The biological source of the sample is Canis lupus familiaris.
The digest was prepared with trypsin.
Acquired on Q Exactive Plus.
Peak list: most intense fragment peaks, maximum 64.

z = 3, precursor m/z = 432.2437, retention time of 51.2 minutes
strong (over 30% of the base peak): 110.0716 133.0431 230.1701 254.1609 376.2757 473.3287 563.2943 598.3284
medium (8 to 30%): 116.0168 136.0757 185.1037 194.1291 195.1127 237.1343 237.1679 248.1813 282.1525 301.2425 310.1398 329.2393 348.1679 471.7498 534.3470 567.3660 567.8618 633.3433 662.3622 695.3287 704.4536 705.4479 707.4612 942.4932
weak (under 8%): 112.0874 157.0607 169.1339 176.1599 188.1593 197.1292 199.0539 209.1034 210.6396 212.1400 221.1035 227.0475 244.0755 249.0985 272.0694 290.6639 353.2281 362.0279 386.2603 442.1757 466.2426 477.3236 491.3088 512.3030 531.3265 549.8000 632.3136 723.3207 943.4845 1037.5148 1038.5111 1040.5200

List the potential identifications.
- VPRPPDC(cam)PK(tmt) - 99%

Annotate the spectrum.
m/z 112.0874: R-NH3 immonium
m/z 133.0431: C(cam) immonium
m/z 169.1339: a2
m/z 197.1292: b2
m/z 230.1701: whole tag
m/z 237.1679: y2(2+)
m/z 310.1398: PPD internal
m/z 353.2281: b3
m/z 376.2757: y1
m/z 466.2426: RPPD internal
m/z 471.7498: y6(2+)
m/z 473.3287: y2
m/z 549.8000: y7(2+)
m/z 563.2943: PRPPD internal
m/z 598.3284: y8(2+)
m/z 662.3622: b6
m/z 723.3207: PRPPDC(cam) internal
m/z 942.4932: y6

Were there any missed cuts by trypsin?
No.

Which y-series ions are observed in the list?
y1, y2, y6, y7 and y8.